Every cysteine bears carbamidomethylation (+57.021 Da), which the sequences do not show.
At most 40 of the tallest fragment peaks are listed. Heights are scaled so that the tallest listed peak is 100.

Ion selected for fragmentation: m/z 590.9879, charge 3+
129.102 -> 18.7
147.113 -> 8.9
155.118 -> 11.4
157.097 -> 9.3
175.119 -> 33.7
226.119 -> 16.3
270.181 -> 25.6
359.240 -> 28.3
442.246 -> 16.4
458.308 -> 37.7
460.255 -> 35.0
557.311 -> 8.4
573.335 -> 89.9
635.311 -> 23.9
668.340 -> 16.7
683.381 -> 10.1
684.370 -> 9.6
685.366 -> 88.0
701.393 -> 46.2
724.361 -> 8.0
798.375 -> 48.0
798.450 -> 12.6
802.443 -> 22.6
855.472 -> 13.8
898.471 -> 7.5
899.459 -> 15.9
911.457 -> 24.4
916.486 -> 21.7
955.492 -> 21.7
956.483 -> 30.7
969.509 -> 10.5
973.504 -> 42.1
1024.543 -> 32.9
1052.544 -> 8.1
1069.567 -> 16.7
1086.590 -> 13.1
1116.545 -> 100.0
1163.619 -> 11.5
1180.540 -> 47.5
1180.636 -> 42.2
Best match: (+26.02)-KFASPQLGNTQDVALR
How sure: 85%
Mods: an acetaldehyde adduct on the N-terminus
Precursor mass error: -0.3 ppm
Bonds covered: 12 of 15
Protein match: ABC uptake transporter, substrate-binding protein (NVIE_024150, A0A060HND3)
Position in protein: 159-174
Protein's organism: Nitrososphaera viennensis
Measured neutral mass: 1769.942 Da
Order not shown by the fragments: F2-S4, A14-L15
Fragment annotation:
m/z 155.12: b1
m/z 175.12: y1
m/z 226.12: internal PQ
m/z 359.24: y3
m/z 442.25: b4-H2O
m/z 458.31: y4
m/z 460.26: b4
m/z 557.31: b5
m/z 573.34: y5
m/z 668.34: b6-NH3
m/z 683.38: y6-H2O
m/z 684.37: y6-NH3
m/z 685.37: b6
m/z 701.39: y6
m/z 798.45: b7
m/z 802.44: y7
m/z 855.47: b8
m/z 898.47: y8-H2O
m/z 899.46: y8-NH3
m/z 916.49: y8
m/z 955.49: y9-H2O
m/z 956.48: y9-NH3
m/z 969.51: b9
m/z 973.50: y9
m/z 1052.54: b10-H2O
m/z 1069.57: y10-NH3
m/z 1086.59: y10

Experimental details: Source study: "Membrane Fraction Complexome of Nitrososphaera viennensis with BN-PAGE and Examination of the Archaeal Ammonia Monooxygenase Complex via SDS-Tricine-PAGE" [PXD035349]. This one is from Nitrososphaera viennensis EN76. Recorded for this sample: strain: EN76; material: membrane fraction; medium: freshwater medium with ammonium chloride and pyruvate; setting: continuous bioreactor culture; extract: n-dodecyl-beta-D-maltoside solubilised membrane proteins, gel bands. The protease used was trypsin. Mass spectrometer: Q Exactive HF. Processing: isotope clusters collapsed and converted to charge 1; other peaks left as measured.